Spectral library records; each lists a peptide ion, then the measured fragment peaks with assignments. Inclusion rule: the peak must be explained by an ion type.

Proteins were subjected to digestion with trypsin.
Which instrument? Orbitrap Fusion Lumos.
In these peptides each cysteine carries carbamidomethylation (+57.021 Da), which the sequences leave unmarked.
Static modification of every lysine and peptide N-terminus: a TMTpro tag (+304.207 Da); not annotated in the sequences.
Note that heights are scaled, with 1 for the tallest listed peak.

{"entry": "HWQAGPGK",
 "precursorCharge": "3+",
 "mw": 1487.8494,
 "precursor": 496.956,
 "productMz": [303.201, 305.215, 314.680, 331.710, 378.709, 414.228, 414.279, 442.273, 442.740, 451.320, 491.278, 508.342, 605.398, 662.417, 733.454, 756.412],
 "height": [0.37, 0.20, 0.18, 0.09, 0.45, 0.13, 0.29, 1.00, 0.11, 0.37, 0.11, 0.46, 0.26, 0.31, 0.29, 0.11],
 "assignment": ["y3^2", "tag ion", "b2^2", "y4^2", "b3^2", "b4^2", "a1", "b1", "b5^2", "y1", "precursor-NH3^3", "y2", "y3", "y4", "y5", "b3"]}
Estimated probability: 99%